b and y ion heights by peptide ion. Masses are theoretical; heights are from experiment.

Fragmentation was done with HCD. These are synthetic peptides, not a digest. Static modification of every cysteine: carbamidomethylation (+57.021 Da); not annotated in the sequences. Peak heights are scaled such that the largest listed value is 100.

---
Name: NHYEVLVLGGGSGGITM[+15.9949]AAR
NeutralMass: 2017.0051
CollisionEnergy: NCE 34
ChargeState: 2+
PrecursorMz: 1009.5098
peaks:
  1163.584: 11  # y13
  1050.500: 10  # y12
  993.478: 100  # y11
  968.520: 11  # b8
  855.436: 9  # b7
  756.367: 22  # b6
  678.360: 11  # y6
  643.283: 31  # b5
  582.296: 13  # y13^2
  544.215: 35  # b4
  415.172: 26  # b3
  252.109: 67  # b2
  175.119: 49  # y1

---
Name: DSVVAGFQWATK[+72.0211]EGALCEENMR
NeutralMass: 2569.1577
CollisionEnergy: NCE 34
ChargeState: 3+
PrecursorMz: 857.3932
peaks:
  1491.711: 6  # b13
  1079.461: 42  # y9
  1061.505: 8  # b10
  990.468: 12  # b9
  804.389: 7  # b8
  678.288: 54  # y5
  676.330: 9  # b7
  549.245: 46  # y4
  529.262: 10  # b6
  472.240: 14  # b5
  420.202: 32  # y3
  401.203: 48  # b4
  306.159: 19  # y2
  302.135: 100  # b3
  203.066: 28  # b2
  175.119: 69  # y1

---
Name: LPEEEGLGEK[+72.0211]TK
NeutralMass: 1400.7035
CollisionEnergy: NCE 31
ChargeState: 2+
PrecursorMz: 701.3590
peaks:
  1288.627: 10  # y11
  1191.574: 30  # y10
  1154.558: 2  # b10
  1062.531: 34  # y9
  954.441: 3  # b9
  933.489: 23  # y8
  825.399: 3  # b8
  804.446: 32  # y7
  768.377: 4  # b7
  747.425: 9  # y6
  655.293: 6  # b6
  644.817: 100  # y11^2
  634.341: 33  # y5
  628.306: 3  # b11^2
  598.272: 12  # b5
  596.291: 1  # y10^2
  469.229: 7  # b4
  448.277: 9  # y3
  340.187: 9  # b3
  248.160: 14  # y2
  211.144: 17  # b2
  147.113: 24  # y1

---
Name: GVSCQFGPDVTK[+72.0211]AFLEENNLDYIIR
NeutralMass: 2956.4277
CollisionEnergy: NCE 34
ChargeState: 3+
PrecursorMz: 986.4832
peaks:
  1609.822: 23  # y13
  1538.785: 31  # y12
  1391.717: 56  # y11
  1278.632: 100  # y10
  1149.590: 70  # y9
  1020.547: 70  # y8
  948.388: 4  # b9
  906.504: 32  # y7
  792.461: 31  # y6
  736.308: 18  # b7
  679.377: 54  # y5
  564.350: 82  # y4
  401.287: 36  # y3
  288.203: 36  # y2
  244.129: 10  # b3
  175.119: 61  # y1
  157.097: 10  # b2

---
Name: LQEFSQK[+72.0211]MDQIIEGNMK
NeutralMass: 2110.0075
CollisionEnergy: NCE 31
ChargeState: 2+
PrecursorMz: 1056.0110
peaks:
  1964.909: 15  # b16
  1869.872: 6  # y15
  1593.761: 19  # y13
  1420.678: 16  # b11
  1378.671: 19  # y11
  1178.554: 36  # y10
  1064.508: 7  # b8
  1047.514: 25  # y9
  982.958: 11  # b16^2
  933.468: 30  # b7
  932.487: 26  # y8
  917.438: 8  # b15^2
  860.417: 15  # b14^2
  804.428: 15  # y7
  733.352: 15  # b6
  691.344: 54  # y6
  689.839: 5  # y11^2
  605.293: 21  # b5
  524.261: 4  # y9^2
  518.261: 32  # b4
  449.218: 86  # y4
  392.196: 12  # y3
  371.193: 40  # b3
  278.153: 16  # y2
  242.150: 100  # b2
  147.113: 47  # y1

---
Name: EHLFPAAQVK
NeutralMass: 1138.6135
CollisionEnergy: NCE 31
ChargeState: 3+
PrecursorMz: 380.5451
peaks:
  695.351: 3  # b6
  624.314: 2  # b5
  613.367: 10  # y6
  527.261: 39  # b4
  516.314: 34  # y5
  445.277: 42  # y4
  437.263: 1  # y8^2
  383.698: 1  # b7^2
  380.721: 5  # y7^2
  380.193: 100  # b3
  374.240: 4  # y3
  312.661: 2  # b5^2
  307.187: 12  # y6^2
  267.109: 23  # b2
  264.134: 1  # b4^2
  258.661: 1  # y5^2
  246.181: 20  # y2
  223.142: 1  # y4^2
  147.113: 13  # y1
  134.058: 1  # b2^2

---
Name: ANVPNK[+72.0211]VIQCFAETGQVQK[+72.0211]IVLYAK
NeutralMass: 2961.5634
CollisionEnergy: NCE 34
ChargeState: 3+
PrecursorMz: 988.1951
peaks:
  1133.693: 19  # y9
  1034.625: 14  # y8
  906.566: 14  # y7
  795.436: 26  # b7
  707.861: 14  # b12^2
  706.450: 18  # y6
  696.367: 18  # b6
  593.366: 23  # y5
  494.297: 23  # y4
  382.208: 23  # b4
  381.213: 45  # y3
  285.156: 16  # b3
  218.150: 65  # y2
  186.087: 100  # b2
  147.113: 58  # y1

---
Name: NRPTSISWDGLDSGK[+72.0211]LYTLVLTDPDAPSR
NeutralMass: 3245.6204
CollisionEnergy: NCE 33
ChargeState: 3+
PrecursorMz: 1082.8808
peaks:
  1962.956: 1  # b17
  1817.964: 1  # y16
  1799.892: 4  # b16
  1686.808: 6  # b15
  1560.827: 6  # y14
  1486.692: 10  # b14
  1447.743: 17  # y13
  1429.671: 4  # b13
  1342.639: 14  # b12
  1284.679: 20  # y12
  1227.612: 11  # b11
  1183.632: 16  # y11
  1114.528: 5  # b10
  1089.047: 1  # b19^2
  1070.548: 34  # y10
  1057.506: 16  # b9
  1032.505: 3  # b18^2
  1010.515: 1  # y18^2
  981.981: 2  # b17^2
  971.479: 42  # y9
  942.479: 9  # b8
  900.450: 6  # b16^2
  858.395: 32  # y8
  843.908: 10  # b15^2
  757.348: 16  # y7
  756.400: 6  # b7
  715.339: 1  # b13^2
  671.823: 1  # b12^2
  669.368: 12  # b6
  642.321: 100  # y6
  614.309: 1  # b11^2
  556.284: 4  # b5
  545.268: 1  # y5
  486.243: 1  # y9^2
  469.252: 2  # b4
  430.241: 53  # y4
  359.204: 13  # y3
  321.664: 1  # y6^2
  271.151: 9  # b2
  262.151: 1  # y2
  175.119: 5  # y1

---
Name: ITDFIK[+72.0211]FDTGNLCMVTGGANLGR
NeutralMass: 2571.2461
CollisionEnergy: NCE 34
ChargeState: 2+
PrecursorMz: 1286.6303
peaks:
  2042.956: 4  # b18
  1437.726: 2  # b12
  1419.683: 23  # y14
  1153.578: 2  # b9
  975.504: 33  # y10
  937.503: 4  # b7
  844.464: 30  # y9
  790.435: 10  # b6
  745.395: 100  # y8
  644.347: 55  # y7
  590.318: 13  # b5
  587.326: 16  # y6
  530.305: 7  # y5
  477.234: 67  # b4
  459.267: 20  # y4
  345.224: 14  # y3
  330.166: 59  # b3
  232.140: 23  # y2
  215.139: 16  # b2
  175.119: 17  # y1

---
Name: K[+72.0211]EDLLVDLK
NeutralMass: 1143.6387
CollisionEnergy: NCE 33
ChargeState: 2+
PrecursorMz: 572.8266
peaks:
  944.530: 51  # y8
  885.456: 8  # b7
  815.487: 100  # y7
  700.460: 18  # y6
  671.361: 16  # b5
  587.376: 21  # y5
  558.277: 23  # b4
  474.292: 30  # y4
  445.193: 57  # b3
  375.224: 63  # y3
  330.166: 40  # b2
  260.197: 98  # y2
  147.113: 93  # y1